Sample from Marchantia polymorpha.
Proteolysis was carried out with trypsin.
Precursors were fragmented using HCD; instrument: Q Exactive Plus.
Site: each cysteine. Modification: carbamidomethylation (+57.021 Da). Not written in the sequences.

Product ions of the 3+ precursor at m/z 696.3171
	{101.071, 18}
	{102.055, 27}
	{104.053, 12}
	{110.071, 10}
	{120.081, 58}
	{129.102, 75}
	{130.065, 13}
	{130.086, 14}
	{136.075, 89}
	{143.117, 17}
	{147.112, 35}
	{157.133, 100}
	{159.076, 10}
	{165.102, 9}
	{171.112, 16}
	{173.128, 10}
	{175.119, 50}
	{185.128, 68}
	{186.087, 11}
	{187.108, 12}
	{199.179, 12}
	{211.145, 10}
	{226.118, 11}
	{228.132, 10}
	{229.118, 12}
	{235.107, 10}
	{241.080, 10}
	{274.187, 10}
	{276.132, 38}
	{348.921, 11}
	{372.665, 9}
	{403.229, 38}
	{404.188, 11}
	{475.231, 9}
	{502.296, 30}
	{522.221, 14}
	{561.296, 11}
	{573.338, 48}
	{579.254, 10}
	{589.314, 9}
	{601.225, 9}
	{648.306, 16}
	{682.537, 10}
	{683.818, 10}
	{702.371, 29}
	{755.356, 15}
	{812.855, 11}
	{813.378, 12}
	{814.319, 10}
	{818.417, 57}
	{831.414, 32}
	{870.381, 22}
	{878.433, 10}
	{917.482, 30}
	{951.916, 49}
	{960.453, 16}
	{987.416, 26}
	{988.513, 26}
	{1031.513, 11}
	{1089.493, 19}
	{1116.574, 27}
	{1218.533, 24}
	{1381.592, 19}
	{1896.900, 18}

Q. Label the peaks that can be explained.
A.
* 175.119 = y_1
* 403.229 = y_3
* 502.296 = y_4
* 573.338 = y_5
* 702.371 = y_6
* 831.414 = y_7
* 960.453 = y_8
* 1089.493 = y_9
* 1218.533 = y_10
* 1381.592 = y_11
* 755.356 = y_12^2
* 812.855 = y_13^2
* 870.381 = y_14^2
* 951.916 = y_15^2
* 987.416 = y_16^2
* 185.128 = b_2
* 157.133 = a_2
* 143.117 = AV-28 internal
* 171.112 = AV internal
* 229.118 = VE internal
* 235.107 = AY internal
* 102.055 = imm(E)
* 136.075 = imm(Y)

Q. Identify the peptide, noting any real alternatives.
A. LAYDDKYEEEEEAVVER
P(correct): 0.99
Lower-ranked matches: none
Likely interfering peptide: FQQAVGIALECR, charge 2, m/z 696.36; its peaks: b_2 276.132, b_3 404.188, y_5 648.306, y_7 818.417, y_8 917.482, y_9 988.513, y_10 1116.574